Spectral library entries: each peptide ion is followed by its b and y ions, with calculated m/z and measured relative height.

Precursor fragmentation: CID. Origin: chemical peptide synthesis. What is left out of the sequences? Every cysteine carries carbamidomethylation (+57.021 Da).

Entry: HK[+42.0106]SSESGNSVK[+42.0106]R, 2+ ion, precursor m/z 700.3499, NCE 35
308.17	52	b2
345.22	5	y2
395.20	3	b3
444.29	3	y3
482.24	2	b4
531.32	6	y4
611.28	13	b5
613.29	2	b11++
631.82	22	y11++
645.37	4	y5
789.42	25	y7
869.37	3	b8
918.46	6	y8
956.41	2	b9
1005.50	22	y9
1055.48	3	b10
1092.53	100	y10
1225.58	4	b11
1262.63	7	y11

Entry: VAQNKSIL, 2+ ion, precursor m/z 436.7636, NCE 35
132.10	17	y1
171.11	16	b2
245.19	8	y2
271.16	2	b5++
299.17	8	b3
314.67	4	b6++
332.22	2	y3
351.71	42	y6++
371.22	21	b7++
387.23	7	y7++
413.21	11	b4
460.31	5	y4
541.31	8	b5
574.36	22	y5
628.34	16	b6
702.41	37	y6
741.43	100	b7
773.45	7	y7

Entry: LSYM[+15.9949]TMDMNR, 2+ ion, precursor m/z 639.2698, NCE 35
201.12	2	b2
289.16	6	y2
364.19	3	b3
420.20	17	y3
457.68	7	y7++
511.22	15	b4
535.23	33	y4
539.21	100	y8++
582.73	27	y9++
612.27	14	b5
666.27	23	y5
743.31	6	b6
767.32	53	y6
858.34	11	b7
914.35	27	y7
989.38	4	b8
1077.42	13	y8
1103.42	3	b9
1164.45	7	y9

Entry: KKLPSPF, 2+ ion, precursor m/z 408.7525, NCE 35
166.09	4	y1
234.17	1	b4++
257.20	5	b2
263.14	100	y2
277.69	1	b5++
326.21	26	b6++
344.71	5	y6++
350.17	12	y3
370.28	28	b3
447.22	22	y4
467.33	3	b4
554.37	27	b5
560.31	20	y5
688.40	32	y6

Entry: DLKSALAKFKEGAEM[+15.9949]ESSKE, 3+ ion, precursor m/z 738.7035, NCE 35
276.16	3	y2
357.21	3	b3
363.19	2	y3
363.65	1	y6++
414.25	1	b8++
428.17	2	y7++
444.25	5	b4
450.22	7	y4
487.79	1	b9++
515.28	6	b5
551.83	11	b10++
556.72	1	y10++
579.26	3	y5
616.36	12	b11++
620.77	10	y11++
628.37	11	b6
644.87	5	b12++
680.39	11	b13++
694.31	30	y12++
699.40	22	b7
726.30	26	y6
744.91	5	b14++
758.35	10	y13++
793.87	16	y14++
818.42	6	b15++
827.50	7	b8
850.41	18	y15++
855.34	14	y7
882.95	15	b16++
885.93	26	y16++
926.38	12	y8
929.45	100	y17++
969.98	20	b18++
974.57	7	b9
983.40	22	y9
993.50	24	y18++
1034.03	18	b19++
1102.66	1	b10
1112.44	12	y10
1231.70	2	b11
1240.54	3	y11
1387.60	2	y12

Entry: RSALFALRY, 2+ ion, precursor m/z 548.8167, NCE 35
182.08	2	y1
315.18	2	b3
323.69	3	b6++
338.18	2	y2
428.26	7	b4
451.27	2	y3
458.28	100	b8++
522.30	4	y4
575.33	12	b5
646.37	24	b6
669.37	7	y5
759.45	27	b7
782.46	4	y6
853.49	8	y7
940.53	22	y8

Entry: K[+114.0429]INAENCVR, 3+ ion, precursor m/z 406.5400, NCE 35
175.12	15	y1
217.61	4	y3++
235.64	3	b3++
271.16	5	b4++
274.19	48	y2
335.68	79	b5++
339.16	9	y5++
356.23	19	b2
374.67	10	y6++
392.70	34	b6++
431.70	14	y7++
434.22	28	y3
470.27	12	b3
472.72	13	b7++
488.24	7	y8++
522.25	10	b8++
541.31	25	b4
548.26	100	y4
670.35	15	b5
677.30	4	y5
748.34	1	y6
784.39	1	b6

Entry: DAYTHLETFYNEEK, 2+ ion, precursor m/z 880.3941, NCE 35
276.16	4	y2
350.13	3	b3
405.20	3	y3
451.18	4	b4
519.24	15	y4
586.78	3	y9++
588.24	22	b5
621.28	1	b10++
655.31	40	y10++
682.30	28	y5
701.33	45	b6
705.83	44	y11++
742.82	4	b12++
787.36	37	y12++
807.34	2	b13++
822.88	61	y13++
829.37	27	y6
830.37	44	b7
930.42	52	y7
931.42	31	b8
1059.46	100	y8
1078.48	14	b9
1172.55	88	y9
1241.55	19	b10
1309.61	38	y10
1355.59	7	b11
1410.65	15	y11
1484.63	16	b12
1613.68	11	b13

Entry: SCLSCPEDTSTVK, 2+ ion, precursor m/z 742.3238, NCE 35
246.18	6	y2
248.07	3	b2
347.23	13	y3
361.15	10	b3
434.26	13	y4
448.19	6	b4
518.73	3	y9++
535.31	13	y5
562.25	10	y10++
608.22	6	b5
618.79	77	y11++
698.81	19	y12++
705.27	10	b6
876.43	100	y8
949.34	6	b8
1036.46	42	y9
1050.39	10	b9
1123.49	39	y10
1236.58	10	y11
1238.47	6	b11
1337.53	13	b12

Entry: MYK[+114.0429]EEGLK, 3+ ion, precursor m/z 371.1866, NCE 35
147.11	3	y1
260.20	1	y2
269.13	9	b3++
288.16	1	y5++
295.11	13	b2
317.22	17	y3
333.65	26	b4++
398.17	4	b5++
409.22	61	y6++
446.26	12	y4
483.22	1	b7++
490.76	100	y7++
537.25	1	b3
575.30	7	y5
666.29	1	b4

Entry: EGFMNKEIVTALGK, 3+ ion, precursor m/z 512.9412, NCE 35
204.13	3	y2
245.16	2	y5++
294.69	27	y6++
317.22	8	y3
334.14	2	b3
351.23	8	y7++
354.16	2	b6++
388.26	16	y4
415.75	4	y8++
418.68	2	b7++
465.18	4	b4
475.23	18	b8++
479.80	2	y9++
489.30	54	y5
524.76	3	b9++
536.82	10	y10++
575.28	5	b10++
579.22	1	b5
588.37	100	y6
602.34	6	y11++
610.80	1	b11++
667.34	2	b12++
675.88	3	y12++
701.46	12	y7
704.39	2	y13++
707.32	2	b6
830.50	2	y8
836.36	3	b7
949.44	2	b8